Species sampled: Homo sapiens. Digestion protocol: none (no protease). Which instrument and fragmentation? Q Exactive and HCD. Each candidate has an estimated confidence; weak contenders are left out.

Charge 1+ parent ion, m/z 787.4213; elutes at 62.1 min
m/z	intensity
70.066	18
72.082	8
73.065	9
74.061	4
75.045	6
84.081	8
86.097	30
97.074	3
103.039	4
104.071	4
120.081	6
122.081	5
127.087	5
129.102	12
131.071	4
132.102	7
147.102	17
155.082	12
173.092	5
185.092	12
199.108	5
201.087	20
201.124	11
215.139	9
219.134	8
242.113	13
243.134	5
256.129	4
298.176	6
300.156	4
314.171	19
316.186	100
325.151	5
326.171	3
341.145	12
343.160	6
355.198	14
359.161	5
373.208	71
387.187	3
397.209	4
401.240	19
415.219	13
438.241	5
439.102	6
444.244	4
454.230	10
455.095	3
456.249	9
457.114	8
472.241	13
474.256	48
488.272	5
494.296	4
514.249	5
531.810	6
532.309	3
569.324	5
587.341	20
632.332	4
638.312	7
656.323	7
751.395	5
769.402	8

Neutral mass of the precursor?
From (m/z − 1.00728) × 1 we get 786.414 Da.

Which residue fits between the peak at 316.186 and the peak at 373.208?
Gap of 57.022 observed, consistent with residue mass 57.021 for glycine (G).

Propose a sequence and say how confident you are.
AELTGPSL (confidence 0.99)

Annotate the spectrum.
- y_1, 132.102
- y_2, 219.134
- y_3, 316.186
- y_4, 373.208
- y_5, 474.256
- y_6, 587.341
- b_2, 201.087
- b_3, 314.171
- b_4, 415.219
- b_5, 472.241
- b_7, 656.323
- y_2-H2O, 201.124
- y_3-H2O, 298.176
- y_4-H2O, 355.198
- y_5-H2O, 456.249
- y_6-H2O, 569.324
- b_4-H2O, 397.209
- b_5-H2O, 454.230
- b_7-H2O, 638.312
- a_2, 173.092
- a_5, 444.244
- p-H2O, 769.402
- internal GP-CO, 127.087
- internal GP, 155.082
- internal PS, 185.092
- internal LT, 215.139
- internal GPS, 242.113
- internal EL, 243.134
- internal TGP, 256.129
- internal TGPS, 343.160
- imm P, 70.066
- imm T, 74.061
- imm L/I, 86.097

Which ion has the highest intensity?
The ion y_3 accounts for m/z 316.186: the last 3 residues (PSL), charge 1+.

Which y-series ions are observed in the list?
y1, y2, y3, y4, y5 and y6.

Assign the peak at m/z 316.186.
m/z: 316.186 | Ion: y_3 | Description: the last 3 residues (PSL), charge 1+